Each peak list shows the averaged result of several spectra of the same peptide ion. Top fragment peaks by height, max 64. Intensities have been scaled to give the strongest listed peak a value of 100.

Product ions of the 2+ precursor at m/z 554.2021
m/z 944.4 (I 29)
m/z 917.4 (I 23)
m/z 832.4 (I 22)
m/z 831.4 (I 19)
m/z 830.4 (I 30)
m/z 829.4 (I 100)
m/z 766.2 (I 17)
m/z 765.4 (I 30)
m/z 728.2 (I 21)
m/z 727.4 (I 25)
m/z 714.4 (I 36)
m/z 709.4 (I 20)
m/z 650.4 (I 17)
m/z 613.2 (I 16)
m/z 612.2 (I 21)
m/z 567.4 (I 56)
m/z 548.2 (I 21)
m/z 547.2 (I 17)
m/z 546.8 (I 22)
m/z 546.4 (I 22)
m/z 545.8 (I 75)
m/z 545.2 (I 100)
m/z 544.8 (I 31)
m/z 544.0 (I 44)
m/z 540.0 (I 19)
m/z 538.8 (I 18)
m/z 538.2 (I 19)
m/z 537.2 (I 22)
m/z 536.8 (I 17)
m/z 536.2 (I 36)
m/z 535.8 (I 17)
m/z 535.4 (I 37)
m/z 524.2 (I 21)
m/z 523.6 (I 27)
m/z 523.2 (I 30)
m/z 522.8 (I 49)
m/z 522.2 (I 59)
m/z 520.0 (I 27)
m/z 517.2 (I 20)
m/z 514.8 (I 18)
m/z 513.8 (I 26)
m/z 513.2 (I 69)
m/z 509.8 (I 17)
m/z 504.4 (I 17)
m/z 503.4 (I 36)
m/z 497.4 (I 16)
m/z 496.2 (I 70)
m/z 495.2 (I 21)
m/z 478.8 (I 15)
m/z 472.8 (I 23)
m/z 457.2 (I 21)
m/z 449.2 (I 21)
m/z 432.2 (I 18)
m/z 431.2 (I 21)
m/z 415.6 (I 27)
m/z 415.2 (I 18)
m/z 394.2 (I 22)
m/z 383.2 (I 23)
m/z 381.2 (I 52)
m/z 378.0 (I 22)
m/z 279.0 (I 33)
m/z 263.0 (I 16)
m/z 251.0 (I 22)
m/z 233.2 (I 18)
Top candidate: YDDM[+15.9949]ADSM[+15.9949]K
Estimated probability: 99%
Mods: oxidation on M4 and oxidation on M8 | Molecular formula: C43H66N10O20S2 | Intensity explained: 33% | Order taken from the database: S7-K9
Fragment matches: b2 at 279.0, y3 at 381.2, b3 at 394.2, y7++ at 415.2, y8++ at 472.8, y4 at 496.2, y4 13C at 497.4, precursor-H2O++ at 545.2, y5 at 567.4, b5 at 612.2, y6 at 714.4, b6 at 727.4, y7 at 829.4, y7 13C at 830.4, y8 at 944.4

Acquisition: The sample was prepared from Danio rerio. Precursors were fragmented using CID. The fragment scans are low resolution (about ±0.5 m/z).